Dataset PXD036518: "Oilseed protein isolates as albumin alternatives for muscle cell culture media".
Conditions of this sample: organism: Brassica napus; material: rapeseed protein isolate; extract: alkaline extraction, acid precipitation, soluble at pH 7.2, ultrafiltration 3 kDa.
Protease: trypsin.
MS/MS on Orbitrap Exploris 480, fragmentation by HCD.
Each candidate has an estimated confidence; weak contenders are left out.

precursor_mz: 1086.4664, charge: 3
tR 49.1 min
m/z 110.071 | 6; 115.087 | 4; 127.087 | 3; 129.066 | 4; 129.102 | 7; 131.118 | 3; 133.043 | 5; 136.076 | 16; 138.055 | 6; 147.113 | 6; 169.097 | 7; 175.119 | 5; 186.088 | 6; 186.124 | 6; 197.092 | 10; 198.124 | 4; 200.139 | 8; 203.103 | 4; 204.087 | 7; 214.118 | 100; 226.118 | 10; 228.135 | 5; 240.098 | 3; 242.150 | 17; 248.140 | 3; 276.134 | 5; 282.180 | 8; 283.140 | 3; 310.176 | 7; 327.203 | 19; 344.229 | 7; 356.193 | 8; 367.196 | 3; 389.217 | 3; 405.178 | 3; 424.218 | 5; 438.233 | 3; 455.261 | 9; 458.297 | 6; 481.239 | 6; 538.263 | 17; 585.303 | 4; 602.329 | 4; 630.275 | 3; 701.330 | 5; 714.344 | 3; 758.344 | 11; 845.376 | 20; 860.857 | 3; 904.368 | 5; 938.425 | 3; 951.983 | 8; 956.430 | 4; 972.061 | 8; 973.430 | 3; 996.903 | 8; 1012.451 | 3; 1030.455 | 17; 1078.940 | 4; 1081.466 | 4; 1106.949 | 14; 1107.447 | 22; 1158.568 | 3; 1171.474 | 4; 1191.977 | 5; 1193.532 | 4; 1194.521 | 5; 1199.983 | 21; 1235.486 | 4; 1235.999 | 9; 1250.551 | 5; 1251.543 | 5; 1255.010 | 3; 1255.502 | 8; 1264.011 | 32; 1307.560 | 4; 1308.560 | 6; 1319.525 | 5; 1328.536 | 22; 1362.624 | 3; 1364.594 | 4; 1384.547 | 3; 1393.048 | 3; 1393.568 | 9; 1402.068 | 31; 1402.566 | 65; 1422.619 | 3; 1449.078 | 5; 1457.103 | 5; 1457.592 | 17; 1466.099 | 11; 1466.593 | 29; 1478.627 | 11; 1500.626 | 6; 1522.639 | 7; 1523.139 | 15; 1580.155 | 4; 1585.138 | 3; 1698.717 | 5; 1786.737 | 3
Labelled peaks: none
Peptide call: unidentified